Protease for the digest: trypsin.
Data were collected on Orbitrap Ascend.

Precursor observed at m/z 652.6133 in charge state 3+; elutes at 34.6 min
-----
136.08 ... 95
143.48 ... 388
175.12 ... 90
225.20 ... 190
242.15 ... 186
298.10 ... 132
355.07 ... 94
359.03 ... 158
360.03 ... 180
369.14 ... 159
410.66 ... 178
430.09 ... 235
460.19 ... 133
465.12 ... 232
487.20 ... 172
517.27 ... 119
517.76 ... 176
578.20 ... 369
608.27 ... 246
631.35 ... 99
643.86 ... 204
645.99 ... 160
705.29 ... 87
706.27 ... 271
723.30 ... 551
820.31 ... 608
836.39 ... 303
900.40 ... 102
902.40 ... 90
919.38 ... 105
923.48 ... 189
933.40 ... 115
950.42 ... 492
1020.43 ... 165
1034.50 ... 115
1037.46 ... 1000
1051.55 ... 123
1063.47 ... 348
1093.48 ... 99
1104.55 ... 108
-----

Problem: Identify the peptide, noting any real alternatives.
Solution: (cam)-SC(cam)C(cam)IQNVSNLDTC(cam)EAK 90%

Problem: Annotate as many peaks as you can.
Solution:
int. IQ: 242.15
b3: 465.12
b4: 578.20
y5: 608.27
y6-H2O: 705.29
b5: 706.27
y6: 723.30
b6: 820.31
y7: 836.39
b7: 919.38
y8-NH3: 933.40
y8: 950.42
y9-NH3: 1020.43
y9: 1037.46

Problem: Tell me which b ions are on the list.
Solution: b3, b4, b5, b6 and b7.

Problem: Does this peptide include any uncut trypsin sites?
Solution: The peptide contains none.

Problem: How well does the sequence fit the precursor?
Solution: The error is -0.1 ppm relative to the theoretical m/z of 652.6134.

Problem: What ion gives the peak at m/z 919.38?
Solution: m/z 919.38 is b7: the first 7 residues (SCCIQNV), charge 1+.